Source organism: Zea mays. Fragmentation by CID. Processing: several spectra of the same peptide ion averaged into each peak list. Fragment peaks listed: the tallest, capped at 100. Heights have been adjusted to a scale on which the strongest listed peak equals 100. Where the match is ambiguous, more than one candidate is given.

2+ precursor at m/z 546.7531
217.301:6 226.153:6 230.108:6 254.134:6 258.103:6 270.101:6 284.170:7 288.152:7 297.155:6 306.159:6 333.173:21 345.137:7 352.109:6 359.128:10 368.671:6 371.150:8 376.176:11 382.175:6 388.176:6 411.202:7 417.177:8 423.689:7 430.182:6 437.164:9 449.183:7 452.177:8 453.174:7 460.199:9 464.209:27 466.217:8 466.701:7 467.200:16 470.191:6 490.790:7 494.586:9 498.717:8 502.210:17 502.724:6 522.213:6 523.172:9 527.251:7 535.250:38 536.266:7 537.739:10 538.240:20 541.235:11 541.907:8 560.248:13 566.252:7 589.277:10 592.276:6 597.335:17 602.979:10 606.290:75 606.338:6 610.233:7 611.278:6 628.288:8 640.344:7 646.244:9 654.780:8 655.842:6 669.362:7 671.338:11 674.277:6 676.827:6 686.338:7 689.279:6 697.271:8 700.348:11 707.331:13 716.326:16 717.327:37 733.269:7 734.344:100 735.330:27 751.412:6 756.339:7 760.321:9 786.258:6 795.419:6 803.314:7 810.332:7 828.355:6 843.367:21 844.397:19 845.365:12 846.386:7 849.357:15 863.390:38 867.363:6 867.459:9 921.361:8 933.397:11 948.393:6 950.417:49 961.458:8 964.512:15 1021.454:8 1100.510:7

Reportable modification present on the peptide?
No, none.

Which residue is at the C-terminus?
K = lysine.

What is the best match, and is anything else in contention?
AASEQAAMDAK (0.99)

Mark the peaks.
ion	m/z
y7	734.344
y6	606.290
y9	950.417
y8	863.390
y5	535.250
y4	464.209
y3	333.173
precursor-NH3 2+	538.240
y7-H2O	716.326
y9-NH3 2+	467.200
y8-H2O	845.365
y9-NH3	933.397
precursor-H2O 2+	537.739
b8	760.321
y10	1021.454
y9-H2O 2+	466.701
int SEQ	345.137
y8-NH3 2+	423.689
b3	230.108
b7-H2O	611.278
b5-NH3	470.191
int EQ	258.103

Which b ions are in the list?
b3 and b8.

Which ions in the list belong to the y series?
y3, y4, y5, y6, y7, y8, y9 and y10.

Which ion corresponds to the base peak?
For m/z 734.344, the assignment is y7: the last 7 residues (QAAMDAK), charge 1+.

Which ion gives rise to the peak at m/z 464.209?
The annotation at m/z 464.209 is y4, which stands for the last 4 residues (MDAK), charge 1+.